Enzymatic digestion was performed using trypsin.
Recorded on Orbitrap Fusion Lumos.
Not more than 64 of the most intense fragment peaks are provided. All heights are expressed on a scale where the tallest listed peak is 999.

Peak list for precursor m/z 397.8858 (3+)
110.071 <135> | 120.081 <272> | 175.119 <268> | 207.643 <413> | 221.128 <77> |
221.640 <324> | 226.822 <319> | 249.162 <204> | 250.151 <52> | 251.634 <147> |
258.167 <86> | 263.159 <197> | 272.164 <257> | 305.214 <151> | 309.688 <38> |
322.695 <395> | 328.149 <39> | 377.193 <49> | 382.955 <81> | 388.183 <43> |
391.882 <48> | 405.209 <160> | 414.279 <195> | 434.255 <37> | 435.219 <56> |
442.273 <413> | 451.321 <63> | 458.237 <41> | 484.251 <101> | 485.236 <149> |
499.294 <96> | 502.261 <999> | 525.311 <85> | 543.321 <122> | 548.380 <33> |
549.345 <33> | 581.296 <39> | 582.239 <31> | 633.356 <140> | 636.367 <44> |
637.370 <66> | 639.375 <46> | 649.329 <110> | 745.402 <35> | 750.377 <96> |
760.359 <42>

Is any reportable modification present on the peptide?
Reportable modification: yes; a TMTpro tag on the N-terminus.

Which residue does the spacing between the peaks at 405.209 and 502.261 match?
Gap of 97.052 observed, consistent with residue mass 97.053 for proline (P).

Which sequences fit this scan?
- [TMTpro]-HTFPTER	98%

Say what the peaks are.
175.119 (y1); 405.209 (y3); 502.261 (y4); 251.634 (y4^2+); 649.329 (y5); 750.377 (y6); 442.273 (b1); 221.640 (b1^2+); 543.321 (b2); 272.164 (b2^2+); 388.183 (y3-NH3); 484.251 (y4-H2O); 485.236 (y4-NH3); 525.311 (b2-H2O); 263.159 (b2-H2O^2+); 414.279 (a1); 391.882 (p-H2O^3+); 328.149 (int PTE); 110.071 (imm H); 120.081 (imm F); 305.214 (cleaved tag)

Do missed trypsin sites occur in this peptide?
None were missed.

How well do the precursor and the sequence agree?
The m/z calculates to 397.8862, so the error is -1.1 ppm.

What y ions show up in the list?
y1, y3, y4, y5 and y6.

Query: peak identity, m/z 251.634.
At m/z 251.634: y4^2+, corresponding to the last 4 residues (PTER), charge 2+.